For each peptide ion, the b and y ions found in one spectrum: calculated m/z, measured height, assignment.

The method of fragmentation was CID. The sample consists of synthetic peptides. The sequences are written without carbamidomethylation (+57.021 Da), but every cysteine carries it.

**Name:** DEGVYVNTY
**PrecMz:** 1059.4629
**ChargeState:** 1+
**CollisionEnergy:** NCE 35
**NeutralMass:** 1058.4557
Peak;m/e;int [%];Ion
1;302.098;3;b3
2;397.172;3;y3
3;401.167;10;b4
4;496.240;7;y4
5;564.230;33;b5
6;659.304;38;y5
7;663.298;100;b6
8;758.372;2;y6
9;777.341;29;b7
10;815.393;11;y7
11;878.389;96;b8

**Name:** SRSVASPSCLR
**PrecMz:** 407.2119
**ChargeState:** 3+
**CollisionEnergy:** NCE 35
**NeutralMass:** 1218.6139
Peak;m/e;int [%];Ion
1;244.140;2;b2
2;251.143;2;b5^2+
3;294.659;10;b6^2+
4;316.663;40;y5^2+
5;343.185;2;b7^2+
6;360.179;7;y6^2+
7;386.701;5;b8^2+
8;395.697;100;y7^2+
9;430.241;3;b4
10;448.234;3;y3
11;501.278;10;b5
12;535.266;5;y4
13;588.310;26;b6
14;632.318;9;y5

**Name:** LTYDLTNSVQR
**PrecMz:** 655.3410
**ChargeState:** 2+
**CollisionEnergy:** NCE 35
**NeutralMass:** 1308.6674
Peak;m/e;int [%];Ion
1;215.139;10;b2
2;303.178;21;y2
3;378.202;1;b3
4;402.246;18;y3
5;409.230;2;y7^2+
6;489.278;37;y4
7;493.229;26;b4
8;548.275;74;y9^2+
9;598.799;9;y10^2+
10;603.321;57;y5
11;606.313;27;b5
12;704.369;100;y6
13;707.361;11;b6
14;817.453;36;y7
15;821.404;8;b7
16;908.436;4;b8
17;932.480;36;y8
18;1007.504;5;b9
19;1095.543;40;y9
20;1135.563;9;b10
21;1196.591;2;y10